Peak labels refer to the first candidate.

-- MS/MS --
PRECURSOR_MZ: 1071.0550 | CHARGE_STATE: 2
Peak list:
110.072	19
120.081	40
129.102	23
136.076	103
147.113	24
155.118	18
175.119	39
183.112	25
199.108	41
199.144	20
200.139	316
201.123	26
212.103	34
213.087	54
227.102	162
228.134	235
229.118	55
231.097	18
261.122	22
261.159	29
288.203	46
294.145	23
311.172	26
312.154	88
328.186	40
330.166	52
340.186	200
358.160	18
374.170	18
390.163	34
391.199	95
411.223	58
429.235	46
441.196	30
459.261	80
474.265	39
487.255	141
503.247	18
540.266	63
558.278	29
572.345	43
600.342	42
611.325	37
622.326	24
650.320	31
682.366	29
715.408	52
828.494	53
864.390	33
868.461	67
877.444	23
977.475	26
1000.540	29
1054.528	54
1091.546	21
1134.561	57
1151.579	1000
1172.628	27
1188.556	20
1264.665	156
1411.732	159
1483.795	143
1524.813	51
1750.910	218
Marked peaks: y1 +R = 175.119, y2 +I = 288.203, y4 +GE = 474.265, y5 +H = 611.325, y6 +A = 682.366, y8 +SV = 868.461, y10 +GE = 1054.528, y11 +P = 1151.579, y12 +I = 1264.665, y13 +F = 1411.732, y14 +L = 1524.813, y16 +PE = 1750.910, b2 +NI = 228.134, b3 +Y = 391.199, b7 = 877.444, y11-NH3 = 1134.561, b3-NH3 = 374.170, a2 = 200.139, int. PE-CO = 199.108, int. PE = 227.102, int. YP = 261.122, int. LF = 261.159, int. PEL = 340.186, int. YPE = 390.163, int. PELF = 487.255, int. IYPE = 503.247, int. PELFI = 600.342, Imm-H = 110.072, Imm-F = 120.081, Imm-Y = 136.076
Suggested sequence: NIYPELFIPGESVAHGEIR
Probability correct: 99%
Mods: none
Explained intensity: 72%

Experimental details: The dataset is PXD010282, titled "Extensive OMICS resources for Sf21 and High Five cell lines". The study covers Spodoptera frugiperda and Trichoplusia ni. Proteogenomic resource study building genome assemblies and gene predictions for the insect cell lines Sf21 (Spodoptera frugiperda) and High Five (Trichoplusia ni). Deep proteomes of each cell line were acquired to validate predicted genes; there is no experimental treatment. Sample conditions: strain: Sf21; material: cells; extract: tryptic peptides, high pH reversed-phase prefractionated; method: MaxQuant Andromeda peak list, HCD FTMS. Digested with trypsin. Where isotope peaks gave a fragment's charge, it was converted to its singly charged m/z.